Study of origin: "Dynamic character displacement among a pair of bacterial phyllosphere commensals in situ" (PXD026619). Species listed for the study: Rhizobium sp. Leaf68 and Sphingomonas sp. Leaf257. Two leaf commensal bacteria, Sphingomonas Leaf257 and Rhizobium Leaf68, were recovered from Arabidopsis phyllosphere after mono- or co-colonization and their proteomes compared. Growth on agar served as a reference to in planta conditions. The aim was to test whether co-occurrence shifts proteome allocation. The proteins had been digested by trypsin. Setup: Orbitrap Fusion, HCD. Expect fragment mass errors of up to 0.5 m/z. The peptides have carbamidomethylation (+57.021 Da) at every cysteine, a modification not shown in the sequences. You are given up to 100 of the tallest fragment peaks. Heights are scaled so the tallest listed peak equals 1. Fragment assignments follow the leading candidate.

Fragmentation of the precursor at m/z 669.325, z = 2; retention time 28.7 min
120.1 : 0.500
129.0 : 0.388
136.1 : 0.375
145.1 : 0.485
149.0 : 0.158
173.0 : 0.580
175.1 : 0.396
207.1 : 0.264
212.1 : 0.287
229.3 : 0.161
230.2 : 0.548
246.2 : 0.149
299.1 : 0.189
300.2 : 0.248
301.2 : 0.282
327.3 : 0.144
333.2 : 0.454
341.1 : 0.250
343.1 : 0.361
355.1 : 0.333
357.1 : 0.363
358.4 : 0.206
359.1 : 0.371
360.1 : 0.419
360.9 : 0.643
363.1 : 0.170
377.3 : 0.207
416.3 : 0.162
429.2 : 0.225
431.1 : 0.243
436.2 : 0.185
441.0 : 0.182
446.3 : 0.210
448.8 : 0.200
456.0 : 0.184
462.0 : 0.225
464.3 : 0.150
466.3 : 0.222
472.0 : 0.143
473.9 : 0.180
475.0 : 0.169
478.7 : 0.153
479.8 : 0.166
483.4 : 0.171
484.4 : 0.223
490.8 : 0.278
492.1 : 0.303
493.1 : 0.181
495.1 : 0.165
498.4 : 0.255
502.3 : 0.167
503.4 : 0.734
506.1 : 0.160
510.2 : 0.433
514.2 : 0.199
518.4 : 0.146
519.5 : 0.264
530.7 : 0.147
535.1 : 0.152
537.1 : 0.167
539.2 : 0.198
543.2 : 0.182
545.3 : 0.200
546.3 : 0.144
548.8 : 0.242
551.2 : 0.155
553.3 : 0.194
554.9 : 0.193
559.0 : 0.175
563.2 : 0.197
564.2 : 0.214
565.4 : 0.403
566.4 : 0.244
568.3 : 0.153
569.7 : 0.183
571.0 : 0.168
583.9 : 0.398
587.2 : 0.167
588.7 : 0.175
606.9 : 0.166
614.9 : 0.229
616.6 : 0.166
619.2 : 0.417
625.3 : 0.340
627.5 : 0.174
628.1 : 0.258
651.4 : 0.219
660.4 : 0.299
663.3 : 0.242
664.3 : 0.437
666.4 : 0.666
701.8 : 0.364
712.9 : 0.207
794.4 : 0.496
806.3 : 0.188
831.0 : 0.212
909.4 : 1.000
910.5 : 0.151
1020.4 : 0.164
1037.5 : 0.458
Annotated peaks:
* 136.1 = imm(Y)
* 145.1 = a2
* 173.0 = b2
* 175.1 = y1
* 212.1 = b3-18
* 230.2 = b3
* 246.2 = y2
* 301.2 = b4
* 333.2 = y3
* 429.2 = b5
* 446.3 = y4
* 503.4 = y5
* 554.9 = y10^2
* 660.4 = precursor-18^2
* 666.4 = y6
* 794.4 = y7
* 909.4 = y8
* 910.5 = y8 iso1
* 1037.5 = y9
Best candidate: TAGAQDQYGLSAR (99%)
Modified residues: none; Theoretical neutral mass: 1336.6371 Da; Matched intensity: 30%; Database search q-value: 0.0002; Measured neutral mass: 1336.635 Da